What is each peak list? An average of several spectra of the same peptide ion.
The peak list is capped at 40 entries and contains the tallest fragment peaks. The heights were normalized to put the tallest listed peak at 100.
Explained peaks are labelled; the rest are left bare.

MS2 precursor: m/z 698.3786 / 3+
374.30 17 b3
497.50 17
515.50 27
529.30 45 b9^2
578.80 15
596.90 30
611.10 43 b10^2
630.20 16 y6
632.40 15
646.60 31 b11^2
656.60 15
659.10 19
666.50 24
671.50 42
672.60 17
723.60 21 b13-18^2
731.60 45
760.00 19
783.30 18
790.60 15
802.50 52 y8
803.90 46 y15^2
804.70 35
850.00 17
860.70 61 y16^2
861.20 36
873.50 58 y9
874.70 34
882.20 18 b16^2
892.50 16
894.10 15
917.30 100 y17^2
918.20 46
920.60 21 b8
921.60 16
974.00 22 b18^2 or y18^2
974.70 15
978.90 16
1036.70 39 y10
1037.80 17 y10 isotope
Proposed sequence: M(ox)LIIGRGYHYATALEGALK
ID confidence: high, 98%
Mods: oxidation on M1 | Calculated monoisotopic mass: 2092.1139 Da | Bond coverage: 9 of 18 | Protein's organism: Schizosaccharomyces pombe | Residues whose order the peaks leave open: M1-L2, G5-Y8, T12-A13, L14-G16, A17-K19

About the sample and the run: Organism(s): Schizosaccharomyces pombe. Fragmentation was carried out by CID. Fragment masses are of low resolution, good to about 0.5 m/z.